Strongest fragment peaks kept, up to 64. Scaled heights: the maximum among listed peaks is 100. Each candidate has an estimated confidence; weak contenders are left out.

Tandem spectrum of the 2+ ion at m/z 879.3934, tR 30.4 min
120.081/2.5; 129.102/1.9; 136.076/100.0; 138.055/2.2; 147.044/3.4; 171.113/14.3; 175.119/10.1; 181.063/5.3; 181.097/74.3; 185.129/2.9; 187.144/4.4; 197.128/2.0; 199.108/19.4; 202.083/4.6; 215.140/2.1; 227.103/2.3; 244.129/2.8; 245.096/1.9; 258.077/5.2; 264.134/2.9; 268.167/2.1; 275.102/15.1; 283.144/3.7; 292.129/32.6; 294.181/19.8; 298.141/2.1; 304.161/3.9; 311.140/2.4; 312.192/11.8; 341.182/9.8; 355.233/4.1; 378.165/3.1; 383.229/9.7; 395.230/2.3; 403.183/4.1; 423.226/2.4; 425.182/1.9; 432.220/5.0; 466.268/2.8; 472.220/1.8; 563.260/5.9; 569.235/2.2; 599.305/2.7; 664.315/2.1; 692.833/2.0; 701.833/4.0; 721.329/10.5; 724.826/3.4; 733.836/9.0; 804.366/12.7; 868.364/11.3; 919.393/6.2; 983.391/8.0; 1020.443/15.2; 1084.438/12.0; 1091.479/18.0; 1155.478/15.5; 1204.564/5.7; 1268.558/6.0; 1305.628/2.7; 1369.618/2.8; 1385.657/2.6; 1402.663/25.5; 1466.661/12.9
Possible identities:
  YQPTLATDM[+15.9949]GTMQER, secure, 99%
Mods: oxidation on M9
Calculated monoisotopic mass: 1756.7760 Da
Intensity explained: 87%
Protein: ATP synthase F(1) complex catalytic subunit beta, mitochondrial (Atp5f1b, P56480)
Position in protein: 331-345
Taxon: Mus musculus
Precursor neutral mass: 1756.772 Da
Peptide ends: one end was not made by the enzyme
Order not fixed by the main ion series: Y1-Q2
Ion assignments: immonium Y (136.076), internal PT-18 (181.097), b2 (292.129), y13-64 (1402.663), internal PTL-18 (294.181), internal PT (199.108), y10-64 (1091.479), y10 (1155.478), b9-17 (1020.443), b2-17 (275.102), internal PT-28 (171.113), y13 (1466.661), y7-64 (804.366), y9 (1084.438), internal PTL (312.192), y7 (868.364), y6 (721.329), y1 (175.119), internal PTLA (383.229), y13(2+) (733.836), y8 (983.391), y8-64 (919.393), y11 (1268.558), y4 (563.260), y11-64 (1204.564), y3 (432.220), internal TL-28 (187.144), y13-64(2+) (701.833), y2 (304.161), y13-18(2+) (724.826), a2 (264.134), internal LA (185.129), y12 (1369.618), internal PTLATD (599.305), y10-18(2+) (569.235), y5 (664.315), internal TL (215.140), internal TL-18 (197.128), b4-18 (472.220)

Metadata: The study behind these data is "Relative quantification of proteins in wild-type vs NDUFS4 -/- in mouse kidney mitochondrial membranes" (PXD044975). Sample: Mus musculus. Recorded for this sample: material: kidney mitochondrial membranes; genotype: wild type; health: healthy; time: age 4-5 weeks. Digestion of the proteins employed trypsin. Spectra from Q Exactive HF, fragmentation method HCD.